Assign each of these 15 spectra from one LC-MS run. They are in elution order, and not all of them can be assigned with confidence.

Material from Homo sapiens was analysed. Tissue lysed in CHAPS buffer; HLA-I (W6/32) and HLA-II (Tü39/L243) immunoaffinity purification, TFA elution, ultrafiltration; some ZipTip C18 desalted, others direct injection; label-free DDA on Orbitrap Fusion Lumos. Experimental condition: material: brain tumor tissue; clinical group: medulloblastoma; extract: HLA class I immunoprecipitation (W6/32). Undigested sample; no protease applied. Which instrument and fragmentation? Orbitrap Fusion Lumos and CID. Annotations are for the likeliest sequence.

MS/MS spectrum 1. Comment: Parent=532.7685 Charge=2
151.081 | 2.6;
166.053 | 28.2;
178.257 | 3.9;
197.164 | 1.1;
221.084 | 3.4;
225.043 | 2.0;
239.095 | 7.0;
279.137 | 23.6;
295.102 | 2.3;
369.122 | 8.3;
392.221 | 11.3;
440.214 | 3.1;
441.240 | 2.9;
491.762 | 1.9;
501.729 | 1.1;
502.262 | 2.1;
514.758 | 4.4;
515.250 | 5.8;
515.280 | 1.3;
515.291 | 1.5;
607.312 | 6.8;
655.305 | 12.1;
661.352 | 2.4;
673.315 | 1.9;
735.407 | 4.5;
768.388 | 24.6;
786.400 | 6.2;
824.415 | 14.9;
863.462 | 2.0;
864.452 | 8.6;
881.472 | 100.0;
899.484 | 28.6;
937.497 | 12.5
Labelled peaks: y(1) at 166.05 | y(2) at 279.14 | y(3) at 392.22 | y(5) at 607.31 | y(6) at 735.41 | y(7) at 864.45 | b(6) at 673.32 | b(7) at 786.40 | b(8) at 899.48 | b(4)-H2O at 440.21 | b(6)-H2O at 655.31 | b(7)-H2O at 768.39 | b(8)-H2O at 881.47 | b(8)-H2O 2+ at 441.24
Putative peptide: EAEKSQLIM(ox), 99%
PTMs: oxidation on M9
Chemical formula: C44H77N11O17S
Share of listed intensity explained: 77%
Bond coverage: 6 of 8
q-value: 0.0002
Taxon: Homo sapiens

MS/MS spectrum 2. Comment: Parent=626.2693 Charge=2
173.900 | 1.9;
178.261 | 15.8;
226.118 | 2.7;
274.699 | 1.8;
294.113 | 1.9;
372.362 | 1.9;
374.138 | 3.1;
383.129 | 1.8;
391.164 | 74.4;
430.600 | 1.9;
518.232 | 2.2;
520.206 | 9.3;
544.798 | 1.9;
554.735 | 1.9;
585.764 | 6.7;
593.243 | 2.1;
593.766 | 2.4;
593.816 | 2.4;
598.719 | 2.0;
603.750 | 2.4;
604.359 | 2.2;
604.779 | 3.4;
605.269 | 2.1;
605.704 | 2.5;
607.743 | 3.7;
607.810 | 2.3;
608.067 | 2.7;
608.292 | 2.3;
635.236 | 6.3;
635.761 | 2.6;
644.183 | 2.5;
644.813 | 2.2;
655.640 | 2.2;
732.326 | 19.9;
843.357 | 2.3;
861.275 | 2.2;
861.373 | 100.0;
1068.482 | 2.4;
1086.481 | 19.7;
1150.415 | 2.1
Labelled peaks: y(2) at 294.11 | y(3) at 391.16 | y(4) at 520.21 | y(5) at 635.24 | b(5) at 518.23 | b(7) at 732.33 | b(8) at 861.37 | b(10) at 1086.48 | y(3)-NH3 at 374.14 | b(8)-H2O at 843.36 | b(10)-H2O at 1068.48 | PQ internal at 226.12
Putative peptide: HPPDAVDEPQM(ox), 99%
PTMs: oxidation on M11
Chemical formula: C52H78N14O20S
Share of listed intensity explained: 75%
Bond coverage: 6 of 10
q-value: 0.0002
Taxon: Homo sapiens

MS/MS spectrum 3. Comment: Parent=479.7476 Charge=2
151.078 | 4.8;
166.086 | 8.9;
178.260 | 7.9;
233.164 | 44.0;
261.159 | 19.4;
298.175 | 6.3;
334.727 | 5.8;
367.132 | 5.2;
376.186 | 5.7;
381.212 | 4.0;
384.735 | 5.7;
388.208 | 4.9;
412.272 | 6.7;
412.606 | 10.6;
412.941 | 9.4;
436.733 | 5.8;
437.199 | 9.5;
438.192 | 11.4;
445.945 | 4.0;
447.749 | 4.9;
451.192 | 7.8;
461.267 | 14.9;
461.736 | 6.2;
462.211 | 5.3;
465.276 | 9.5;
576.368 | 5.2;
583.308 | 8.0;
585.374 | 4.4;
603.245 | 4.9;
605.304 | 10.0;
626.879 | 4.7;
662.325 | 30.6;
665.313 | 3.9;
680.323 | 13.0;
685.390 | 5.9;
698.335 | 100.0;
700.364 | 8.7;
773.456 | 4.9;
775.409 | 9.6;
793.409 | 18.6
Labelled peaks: y(1) at 166.09 | y(3) at 381.21 | y(5) at 583.31 | y(6) at 698.34 | b(2) at 261.16 | b(3) at 376.19 | b(6) at 665.31 | b(7) at 793.41 | y(6)-H2O at 680.32 | a(2) at 233.16
Putative peptide: FIDTTSKF, 99%
PTMs: none
Chemical formula: C45H67N9O14
Share of listed intensity explained: 49%
Bond coverage: 5 of 7
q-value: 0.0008
Further peaks fit a co-eluting peptide: SPLGGERPF (2+), giving b(3) at 298.18 | y(5) at 605.30 | y(6) at 662.33 | y(7) at 775.41

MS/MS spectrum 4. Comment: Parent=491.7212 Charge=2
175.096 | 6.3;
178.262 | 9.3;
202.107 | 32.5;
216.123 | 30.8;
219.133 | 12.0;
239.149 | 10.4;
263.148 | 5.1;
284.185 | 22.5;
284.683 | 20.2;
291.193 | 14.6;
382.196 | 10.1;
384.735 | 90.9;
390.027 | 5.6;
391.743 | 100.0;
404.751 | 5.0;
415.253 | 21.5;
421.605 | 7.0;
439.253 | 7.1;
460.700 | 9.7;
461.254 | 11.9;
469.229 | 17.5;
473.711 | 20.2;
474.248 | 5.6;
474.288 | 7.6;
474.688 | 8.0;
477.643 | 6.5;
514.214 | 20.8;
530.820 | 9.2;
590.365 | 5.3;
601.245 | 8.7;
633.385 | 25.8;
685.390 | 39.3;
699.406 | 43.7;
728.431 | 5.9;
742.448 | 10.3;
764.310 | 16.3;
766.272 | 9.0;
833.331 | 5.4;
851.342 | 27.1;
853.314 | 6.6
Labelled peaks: y(2) at 219.13 | y(3) at 382.20 | y(4) at 469.23 | b(5) at 514.21 | b(6) at 601.25 | b(7) at 764.31 | b(8) at 851.34 | b(8)-H2O at 833.33
Putative peptide: SPEEASYSL, 99%
PTMs: none
Chemical formula: C42H63N9O18
Share of listed intensity explained: 16%
Bond coverage: 4 of 8
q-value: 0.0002
Taxon: Homo sapiens

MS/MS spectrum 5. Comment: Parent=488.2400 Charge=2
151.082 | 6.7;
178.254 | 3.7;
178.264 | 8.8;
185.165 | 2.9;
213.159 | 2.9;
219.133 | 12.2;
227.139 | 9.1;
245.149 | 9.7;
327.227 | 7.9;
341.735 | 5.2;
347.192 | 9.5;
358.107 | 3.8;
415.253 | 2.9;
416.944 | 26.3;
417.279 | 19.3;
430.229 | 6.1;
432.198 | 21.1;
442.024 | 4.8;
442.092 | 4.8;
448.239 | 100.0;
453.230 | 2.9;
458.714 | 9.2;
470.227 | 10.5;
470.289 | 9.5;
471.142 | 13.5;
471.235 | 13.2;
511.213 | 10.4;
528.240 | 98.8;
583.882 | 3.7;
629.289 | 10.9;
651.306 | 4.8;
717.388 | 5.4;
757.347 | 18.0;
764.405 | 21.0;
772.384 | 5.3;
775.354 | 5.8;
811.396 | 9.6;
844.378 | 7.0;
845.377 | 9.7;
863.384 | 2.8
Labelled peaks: y(2) at 219.13 | y(3) at 347.19 | y(4) at 448.24 | b(5) at 528.24 | b(6) at 629.29 | b(7) at 757.35 | b(8) at 844.38 | y(4)-H2O at 430.23 | y(7)-H2O at 772.38 | b(5)-NH3 at 511.21
Putative peptide: NANDITQSL, 90%; GNVEGATQSL, 10%
Different peptides fit this precursor.
PTMs: none
Chemical formula: C39H66N12O17
Share of listed intensity explained: 52%
Bond coverage: 4 of 8
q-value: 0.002
Taxon: Homo sapiens

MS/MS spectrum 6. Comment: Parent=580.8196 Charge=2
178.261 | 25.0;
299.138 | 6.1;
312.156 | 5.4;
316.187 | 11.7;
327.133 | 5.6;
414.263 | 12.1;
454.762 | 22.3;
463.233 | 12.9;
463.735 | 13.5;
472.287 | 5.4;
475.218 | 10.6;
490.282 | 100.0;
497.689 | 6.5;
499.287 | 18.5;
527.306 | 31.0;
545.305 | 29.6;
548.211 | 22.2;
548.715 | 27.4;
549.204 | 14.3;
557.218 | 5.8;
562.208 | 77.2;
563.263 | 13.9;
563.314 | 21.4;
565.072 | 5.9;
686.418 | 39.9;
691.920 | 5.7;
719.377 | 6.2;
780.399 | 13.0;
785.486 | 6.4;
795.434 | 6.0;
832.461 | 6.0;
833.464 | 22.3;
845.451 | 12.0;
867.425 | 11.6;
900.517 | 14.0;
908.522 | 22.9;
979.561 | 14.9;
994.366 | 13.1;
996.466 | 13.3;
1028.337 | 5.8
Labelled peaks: y(3) at 316.19 | y(4) at 472.29 | y(6) at 686.42 | y(7) at 785.49 | y(8) at 900.52 | y(9) 2+ at 499.29 | b(4) at 475.22 | b(7) at 845.45 | y(9)-H2O at 979.56 | y(9)-H2O 2+ at 490.28 | PDV internal at 312.16
Putative peptide: YPDVLTRPSL, 99%
PTMs: none
Chemical formula: C53H85N13O16
Share of listed intensity explained: 33%
Bond coverage: 6 of 9
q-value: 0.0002
Taxon: Homo sapiens

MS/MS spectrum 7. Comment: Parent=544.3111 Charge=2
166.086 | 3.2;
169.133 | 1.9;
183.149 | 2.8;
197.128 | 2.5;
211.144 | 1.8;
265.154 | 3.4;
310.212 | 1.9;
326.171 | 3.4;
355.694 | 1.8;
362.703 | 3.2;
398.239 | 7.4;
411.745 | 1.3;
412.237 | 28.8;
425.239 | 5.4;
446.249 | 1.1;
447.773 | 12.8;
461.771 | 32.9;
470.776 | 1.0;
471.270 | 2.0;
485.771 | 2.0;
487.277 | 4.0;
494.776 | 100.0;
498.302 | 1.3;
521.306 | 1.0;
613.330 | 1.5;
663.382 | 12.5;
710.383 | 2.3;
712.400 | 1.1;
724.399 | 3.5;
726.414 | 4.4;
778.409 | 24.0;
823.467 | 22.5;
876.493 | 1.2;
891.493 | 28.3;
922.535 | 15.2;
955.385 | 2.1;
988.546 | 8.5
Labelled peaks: y(1) at 166.09 | y(2) at 265.15 | y(5) at 663.38 | y(6) at 778.41 | y(7) at 891.49 | y(7) 2+ at 446.25 | y(8) at 988.55 | y(8) 2+ at 494.78 | b(2) at 197.13 | b(3) at 310.21 | b(4) at 425.24 | b(6) at 710.38 | b(6) 2+ at 355.69 | b(7) at 823.47 | b(7) 2+ at 412.24 | b(8) at 922.54 | b(8) 2+ at 461.77 | y(8)-H2O 2+ at 485.77 | a(2) at 169.13 | PL-CO internal at 183.15 | PL internal at 211.14 | PLD internal at 326.17 | ERIV internal at 498.30 | PLDERI internal at 724.40
Putative peptide: VPLDERIVF, 99%
PTMs: none
Chemical formula: C51H82N12O14
Share of listed intensity explained: 88%
Bond coverage: 7 of 8
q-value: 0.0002
Taxon: Homo sapiens

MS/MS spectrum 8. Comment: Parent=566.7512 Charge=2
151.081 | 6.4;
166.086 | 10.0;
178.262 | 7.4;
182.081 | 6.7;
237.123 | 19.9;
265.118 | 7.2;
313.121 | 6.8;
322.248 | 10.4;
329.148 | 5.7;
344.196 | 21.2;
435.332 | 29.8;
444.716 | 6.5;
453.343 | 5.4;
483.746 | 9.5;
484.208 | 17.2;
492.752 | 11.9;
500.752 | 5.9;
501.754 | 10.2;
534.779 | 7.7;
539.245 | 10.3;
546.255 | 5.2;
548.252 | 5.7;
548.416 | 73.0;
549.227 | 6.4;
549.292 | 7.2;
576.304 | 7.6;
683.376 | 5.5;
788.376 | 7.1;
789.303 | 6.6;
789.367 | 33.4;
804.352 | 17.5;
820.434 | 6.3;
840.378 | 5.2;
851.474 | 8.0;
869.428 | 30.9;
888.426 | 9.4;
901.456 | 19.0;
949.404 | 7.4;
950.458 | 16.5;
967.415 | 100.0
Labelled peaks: y(1) at 166.09 | y(2) at 329.15 | y(7) at 789.30 | b(3) at 344.20 | b(5) at 546.26 | b(8) at 804.35 | b(9) at 967.42 | b(9)-H2O at 949.40
Putative peptide: FPVSDGSNYF, 90%
PTMs: none
Chemical formula: C53H69N11O17
Share of listed intensity explained: 29%
Bond coverage: 4 of 9
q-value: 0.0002
Taxon: Homo sapiens

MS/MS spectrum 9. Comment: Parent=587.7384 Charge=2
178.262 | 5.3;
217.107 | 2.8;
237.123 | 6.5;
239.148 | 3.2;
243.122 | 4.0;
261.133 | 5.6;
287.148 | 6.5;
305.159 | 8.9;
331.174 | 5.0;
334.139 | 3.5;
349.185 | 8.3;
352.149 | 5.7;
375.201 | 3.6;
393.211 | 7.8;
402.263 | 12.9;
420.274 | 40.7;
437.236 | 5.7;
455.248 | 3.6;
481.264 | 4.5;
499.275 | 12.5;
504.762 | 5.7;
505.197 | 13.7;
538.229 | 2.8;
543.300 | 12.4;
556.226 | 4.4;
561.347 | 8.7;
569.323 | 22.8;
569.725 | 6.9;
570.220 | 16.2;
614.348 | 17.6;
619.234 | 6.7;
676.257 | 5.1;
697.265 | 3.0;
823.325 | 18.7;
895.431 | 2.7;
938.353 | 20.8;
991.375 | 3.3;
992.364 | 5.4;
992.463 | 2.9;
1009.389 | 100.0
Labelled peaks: y(2) at 237.12 | y(3) at 352.15 | b(4) at 505.20 | b(5) at 619.23 | b(6) at 676.26 | b(7) at 823.33 | b(8) at 938.35 | b(9) at 1009.39 | y(3)-H2O at 334.14 | y(5)-H2O at 538.23 | b(9)-H2O at 991.38 | b(9)-NH3 at 992.36
Putative peptide: YPDENGFDAF, 98%
PTMs: none
Chemical formula: C54H67N11O19
Share of listed intensity explained: 44%
Bond coverage: 6 of 9
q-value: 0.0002
Taxon: Homo sapiens

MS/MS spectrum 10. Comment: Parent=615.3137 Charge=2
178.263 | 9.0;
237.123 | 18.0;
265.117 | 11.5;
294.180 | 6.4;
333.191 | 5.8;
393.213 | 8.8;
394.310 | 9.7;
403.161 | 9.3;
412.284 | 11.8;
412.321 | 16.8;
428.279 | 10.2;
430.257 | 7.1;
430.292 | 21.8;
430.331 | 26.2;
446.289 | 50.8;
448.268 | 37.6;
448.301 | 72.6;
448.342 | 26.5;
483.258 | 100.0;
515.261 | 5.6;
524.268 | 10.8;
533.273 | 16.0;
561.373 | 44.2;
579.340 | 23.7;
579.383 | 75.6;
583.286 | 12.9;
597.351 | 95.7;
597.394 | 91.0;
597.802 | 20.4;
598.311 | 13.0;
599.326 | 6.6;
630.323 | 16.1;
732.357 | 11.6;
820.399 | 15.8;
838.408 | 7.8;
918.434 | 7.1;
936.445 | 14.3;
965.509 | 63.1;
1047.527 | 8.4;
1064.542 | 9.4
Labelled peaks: y(2) at 294.18 | y(8) at 965.51 | y(8) 2+ at 483.26 | b(2) at 265.12 | b(6) at 732.36 | b(8) at 936.45 | b(9) at 1064.54 | b(8)-H2O at 918.43 | a(2) at 237.12 | GFK internal at 333.19
Putative peptide: TYPQLEGFKF, 90%
PTMs: none
Chemical formula: C60H84N12O16
Share of listed intensity explained: 24%
Bond coverage: 4 of 9
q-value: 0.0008
Taxon: Homo sapiens

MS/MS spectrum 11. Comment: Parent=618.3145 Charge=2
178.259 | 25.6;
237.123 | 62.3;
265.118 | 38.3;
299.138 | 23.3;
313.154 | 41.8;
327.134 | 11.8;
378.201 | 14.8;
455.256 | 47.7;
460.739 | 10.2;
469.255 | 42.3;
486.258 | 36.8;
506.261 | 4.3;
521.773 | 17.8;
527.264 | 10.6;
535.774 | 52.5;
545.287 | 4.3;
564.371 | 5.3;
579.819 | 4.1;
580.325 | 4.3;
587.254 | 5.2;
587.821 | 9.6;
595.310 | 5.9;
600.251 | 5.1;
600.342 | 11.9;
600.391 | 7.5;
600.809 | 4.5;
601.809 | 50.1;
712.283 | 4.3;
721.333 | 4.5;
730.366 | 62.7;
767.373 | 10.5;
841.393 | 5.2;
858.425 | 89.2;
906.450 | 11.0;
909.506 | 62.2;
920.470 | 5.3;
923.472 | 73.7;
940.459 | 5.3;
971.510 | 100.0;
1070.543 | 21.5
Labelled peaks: y(2) at 313.15 | y(3) at 469.26 | y(5) at 730.37 | y(6) at 858.43 | y(7) at 971.51 | y(7) 2+ at 486.26 | b(2) at 265.12 | b(3) at 378.20 | b(4) at 506.26 | b(6) at 767.37 | b(7) at 923.47 | b(8) at 1070.54 | b(8) 2+ at 535.77 | y(6)-NH3 at 841.39 | b(7)-NH3 at 906.45 | b(8)-NH3 2+ at 527.26 | a(2) at 237.12
Putative peptide: TYIQNFRFF, 99%
PTMs: none
Chemical formula: C61H82N14O14
Share of listed intensity explained: 67%
Bond coverage: 6 of 8
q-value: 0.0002
Taxon: Homo sapiens

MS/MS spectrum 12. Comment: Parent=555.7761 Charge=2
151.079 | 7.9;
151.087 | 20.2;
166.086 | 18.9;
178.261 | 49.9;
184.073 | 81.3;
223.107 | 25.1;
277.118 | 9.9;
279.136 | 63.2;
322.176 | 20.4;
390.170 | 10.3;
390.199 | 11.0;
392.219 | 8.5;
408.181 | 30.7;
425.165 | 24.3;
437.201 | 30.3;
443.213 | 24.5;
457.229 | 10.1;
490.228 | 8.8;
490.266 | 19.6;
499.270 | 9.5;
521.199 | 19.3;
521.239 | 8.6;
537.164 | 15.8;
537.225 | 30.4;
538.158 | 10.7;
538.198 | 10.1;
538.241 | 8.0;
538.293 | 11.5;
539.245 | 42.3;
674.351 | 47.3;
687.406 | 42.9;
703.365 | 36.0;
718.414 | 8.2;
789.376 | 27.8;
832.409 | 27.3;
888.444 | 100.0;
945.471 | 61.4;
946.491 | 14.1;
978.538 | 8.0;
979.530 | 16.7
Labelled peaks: y(1) at 166.09 | y(2) at 223.11 | y(3) at 322.18 | y(4) at 437.20 | b(5) at 490.23 | b(7) at 674.35 | b(8) at 789.38 | b(9) at 888.44 | b(10) at 945.47 | b(2)-H2O at 151.09
Putative peptide: APFSSALDVGF, 99%
PTMs: none
Chemical formula: C52H75N11O16
Share of listed intensity explained: 35%
Bond coverage: 5 of 10
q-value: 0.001
Taxon: Homo sapiens

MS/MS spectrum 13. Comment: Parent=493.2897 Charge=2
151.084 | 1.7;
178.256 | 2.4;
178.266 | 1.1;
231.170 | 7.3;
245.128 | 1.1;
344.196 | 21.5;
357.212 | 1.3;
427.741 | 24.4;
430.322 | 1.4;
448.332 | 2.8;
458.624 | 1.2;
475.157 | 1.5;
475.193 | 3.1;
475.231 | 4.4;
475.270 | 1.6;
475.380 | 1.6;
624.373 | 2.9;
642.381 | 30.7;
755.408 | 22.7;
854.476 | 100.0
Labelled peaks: y(2) at 231.17 | y(7) at 642.38 | b(2) at 245.13 | b(3) at 344.20 | b(8) at 755.41 | b(9) at 854.48 | y(7)-H2O at 624.37 | SGLV internal at 357.21
Putative peptide: FPVPGSGLVL, 90%
PTMs: none
Chemical formula: C48H76N10O12
Share of listed intensity explained: 80%
Bond coverage: 4 of 9
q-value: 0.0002
Taxon: Homo sapiens

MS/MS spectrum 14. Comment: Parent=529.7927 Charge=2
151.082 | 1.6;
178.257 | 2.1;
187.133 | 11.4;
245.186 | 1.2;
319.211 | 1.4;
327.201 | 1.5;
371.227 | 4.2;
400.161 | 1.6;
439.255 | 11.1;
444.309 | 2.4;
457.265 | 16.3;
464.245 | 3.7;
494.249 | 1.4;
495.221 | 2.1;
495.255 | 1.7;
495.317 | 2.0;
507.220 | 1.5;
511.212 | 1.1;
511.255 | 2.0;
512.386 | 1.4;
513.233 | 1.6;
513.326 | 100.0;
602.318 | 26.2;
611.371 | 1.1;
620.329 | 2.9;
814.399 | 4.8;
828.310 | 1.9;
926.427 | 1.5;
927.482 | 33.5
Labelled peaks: y(2) at 245.19 | y(4) at 457.27 | y(5) at 620.33 | b(4) at 439.26 | b(5) at 602.32 | b(7) at 814.40 | b(8) at 927.48
Putative peptide: LPDIYPDLL, 55%; IEPVYPDII, 40%
Different peptides fit this precursor.

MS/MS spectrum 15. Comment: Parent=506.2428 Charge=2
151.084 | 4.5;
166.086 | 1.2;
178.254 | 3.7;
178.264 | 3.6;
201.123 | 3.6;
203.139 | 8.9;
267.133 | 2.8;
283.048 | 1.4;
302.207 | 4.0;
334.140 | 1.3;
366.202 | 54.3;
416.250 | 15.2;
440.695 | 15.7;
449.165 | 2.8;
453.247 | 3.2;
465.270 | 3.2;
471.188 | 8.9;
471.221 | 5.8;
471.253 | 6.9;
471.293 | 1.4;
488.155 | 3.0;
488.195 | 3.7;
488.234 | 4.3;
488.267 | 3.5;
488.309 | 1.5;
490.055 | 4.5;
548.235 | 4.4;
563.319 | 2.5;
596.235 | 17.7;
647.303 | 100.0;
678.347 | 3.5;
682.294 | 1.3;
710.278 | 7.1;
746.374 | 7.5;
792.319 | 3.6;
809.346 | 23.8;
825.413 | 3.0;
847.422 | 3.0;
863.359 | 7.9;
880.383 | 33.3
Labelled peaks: y(2) at 203.14 | y(3) at 302.21 | y(4) at 416.25 | y(5) at 563.32 | y(6) at 678.35 | y(7) at 825.41 | b(3) at 334.14 | b(4) at 449.17 | b(5) at 596.24 | b(6) at 710.28 | b(7) at 809.35 | b(8) at 880.38 | b(7)-NH3 at 792.32 | b(8)-NH3 at 863.36
Putative peptide: DAFDFNVAL, 99%
PTMs: none
Chemical formula: C47H66N10O15
Share of listed intensity explained: 34%
Bond coverage: 7 of 8
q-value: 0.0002
Taxon: Homo sapiens
Further peaks fit a co-eluting peptide: DFDVAVVTF (2+), giving y(1) at 166.09 | y(2) at 267.13 | y(3) at 366.20 | y(4) at 465.27 | b(5) at 548.24 | b(6) at 647.30 | b(7) at 746.37 | b(8) at 847.42